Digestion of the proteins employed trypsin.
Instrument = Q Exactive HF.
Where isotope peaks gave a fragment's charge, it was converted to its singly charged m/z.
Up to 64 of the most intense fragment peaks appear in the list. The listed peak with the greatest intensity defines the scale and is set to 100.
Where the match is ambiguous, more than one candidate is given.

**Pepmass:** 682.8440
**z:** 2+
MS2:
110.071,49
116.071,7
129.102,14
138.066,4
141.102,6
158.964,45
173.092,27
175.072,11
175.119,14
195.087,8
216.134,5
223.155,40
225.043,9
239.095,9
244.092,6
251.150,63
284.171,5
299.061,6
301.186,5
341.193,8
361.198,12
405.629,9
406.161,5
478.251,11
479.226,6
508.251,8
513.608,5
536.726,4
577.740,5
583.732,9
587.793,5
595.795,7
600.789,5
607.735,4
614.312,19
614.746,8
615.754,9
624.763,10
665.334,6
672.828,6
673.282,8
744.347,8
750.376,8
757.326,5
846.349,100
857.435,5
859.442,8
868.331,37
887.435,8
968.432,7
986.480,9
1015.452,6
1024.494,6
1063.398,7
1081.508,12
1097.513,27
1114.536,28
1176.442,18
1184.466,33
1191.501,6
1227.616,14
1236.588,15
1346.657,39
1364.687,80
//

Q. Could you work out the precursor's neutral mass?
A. That works out to 1363.673 Da: (m/z − 1.00728) × 2.

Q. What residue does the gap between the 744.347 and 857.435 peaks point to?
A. Gap 113.088: leucine or isoleucine (L/I), residue mass 113.084.

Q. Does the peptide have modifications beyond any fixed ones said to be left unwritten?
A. No modification to report.

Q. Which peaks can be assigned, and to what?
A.
ion	m/z
y2	284.17
y3	341.19
y4	478.25
y6	744.35
y7	857.44
y8	986.48
y9	1114.54
y10	1227.62
y10^2+	614.31
b2	251.15
b4	508.25
b6	750.38
b7	887.44
b8	1024.49
b9	1081.51
y1-H2O	129.10
y9-NH3	1097.51
b3-H2O	361.20
b10-H2O^2+	600.79
a2	223.16
a7	859.44
parent	1364.69
immonium H	110.07

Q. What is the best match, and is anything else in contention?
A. HLQELEHHGHK
Match probability: 99%

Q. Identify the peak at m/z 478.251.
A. m/z: 478.251 | Ion: y4 | Description: the last 4 residues (HGHK), charge 1+

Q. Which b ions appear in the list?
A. b2, b4, b6, b7, b8 and b9.

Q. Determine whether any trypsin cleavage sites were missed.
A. None.

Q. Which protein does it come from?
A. NADH-quinone oxidoreductase subunit L (nuoL, A0A2K5APA1), residues 508 to 518.